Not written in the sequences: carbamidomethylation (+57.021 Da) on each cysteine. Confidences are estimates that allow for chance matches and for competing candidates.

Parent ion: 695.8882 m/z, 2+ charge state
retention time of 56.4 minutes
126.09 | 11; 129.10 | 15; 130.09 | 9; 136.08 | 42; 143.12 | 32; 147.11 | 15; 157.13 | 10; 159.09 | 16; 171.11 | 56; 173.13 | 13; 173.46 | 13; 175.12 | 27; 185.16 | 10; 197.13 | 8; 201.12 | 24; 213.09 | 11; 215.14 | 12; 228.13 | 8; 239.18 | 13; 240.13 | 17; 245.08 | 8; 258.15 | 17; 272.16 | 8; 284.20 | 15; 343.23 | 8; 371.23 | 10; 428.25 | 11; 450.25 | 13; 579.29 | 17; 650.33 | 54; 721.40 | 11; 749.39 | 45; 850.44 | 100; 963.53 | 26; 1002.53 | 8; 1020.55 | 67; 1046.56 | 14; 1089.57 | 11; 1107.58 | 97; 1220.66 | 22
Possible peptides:
* VALSGLTVAEQFR: 99%
Molecular formula: C62H103N17O19 | Explained intensity: 78% | Backbone bonds with an ion: 10 of 12 | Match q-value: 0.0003 | Observed mass: 1389.762 Da | Residues the ladder does not order: V1-A2, Q11-F12
Interpreted peaks:
126.09 | 11 (?); 129.10 | 15 (?); 130.09 | 9 (?); 136.08 | 42 (?); 143.12 | 32 (a2); 147.11 | 15 (?); 157.13 | 10 (?); 159.09 | 16 (?); 171.11 | 56 (b2); 173.13 | 13 (int LS-28); 173.46 | 13 (?); 175.12 | 27 (y1); 185.16 | 10 (?); 197.13 | 8 (int LT-18); 201.12 | 24 (int LS); 213.09 | 11 (?); 215.14 | 12 (int LT); 228.13 | 8 (?); 239.18 | 13 (?); 240.13 | 17 (int LSG-18); 245.08 | 8 (?); 258.15 | 17 (int LSG); 272.16 | 8 (int ALS); 284.20 | 15 (b3); 343.23 | 8 (a4); 371.23 | 10 (b4); 428.25 | 11 (b5); 450.25 | 13 (y3); 579.29 | 17 (y4); 650.33 | 54 (y5); 721.40 | 11 (?); 749.39 | 45 (y6); 850.44 | 100 (y7); 963.53 | 26 (y8); 1002.53 | 8 (y9-18); 1020.55 | 67 (y9); 1046.56 | 14 (?); 1089.57 | 11 (y10-18); 1107.58 | 97 (y10); 1220.66 | 22 (y11)

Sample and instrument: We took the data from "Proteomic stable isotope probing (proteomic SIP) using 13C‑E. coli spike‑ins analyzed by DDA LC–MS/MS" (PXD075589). For digestion, trypsin was used. The peptide ions were fragmented by HCD; the mass spectrometer was Orbitrap Fusion.